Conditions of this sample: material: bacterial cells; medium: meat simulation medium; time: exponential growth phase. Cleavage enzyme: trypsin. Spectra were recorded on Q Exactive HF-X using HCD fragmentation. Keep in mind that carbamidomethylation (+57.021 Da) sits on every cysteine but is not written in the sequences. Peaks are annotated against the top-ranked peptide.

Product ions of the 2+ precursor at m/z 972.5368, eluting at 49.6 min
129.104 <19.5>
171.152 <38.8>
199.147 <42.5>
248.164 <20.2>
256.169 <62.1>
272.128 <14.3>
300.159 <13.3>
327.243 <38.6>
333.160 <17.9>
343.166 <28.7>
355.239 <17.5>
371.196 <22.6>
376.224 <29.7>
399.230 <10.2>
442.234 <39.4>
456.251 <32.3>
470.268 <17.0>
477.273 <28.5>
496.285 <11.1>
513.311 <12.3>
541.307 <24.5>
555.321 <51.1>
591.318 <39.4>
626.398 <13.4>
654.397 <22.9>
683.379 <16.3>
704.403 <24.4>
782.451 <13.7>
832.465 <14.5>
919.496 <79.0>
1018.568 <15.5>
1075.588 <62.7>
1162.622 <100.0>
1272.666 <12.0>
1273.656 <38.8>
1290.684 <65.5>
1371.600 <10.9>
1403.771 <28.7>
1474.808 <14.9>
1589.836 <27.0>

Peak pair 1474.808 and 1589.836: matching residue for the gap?
The gap amounts to 115.028; the matching residue is aspartate (D) at residue mass 115.027.

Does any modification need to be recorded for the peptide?
No, there is none to report.

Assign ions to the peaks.
129.104  y1-H2O
171.152  a2
199.147  b2
248.164  y2
256.169  b3
272.128  GVD internal
300.159  DAL internal
327.243  a4
343.166  GVDA internal
355.239  b4
371.196  VGVD internal
376.224  y4
399.230  VDAL internal
470.268  b5
477.273  y5
513.311  a6
541.307  b6
591.318  y6
626.398  a7
654.397  b7
704.403  y7
782.451  b8
832.465  y8
919.496  y9
1018.568  y10
1075.588  y11
1162.622  y12
1272.666  y13-H2O
1273.656  y13-NH3
1290.684  y13
1403.771  y14
1474.808  y15
1589.836  y16

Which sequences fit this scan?
VVGVDALQSGVSQLNTGATK, confident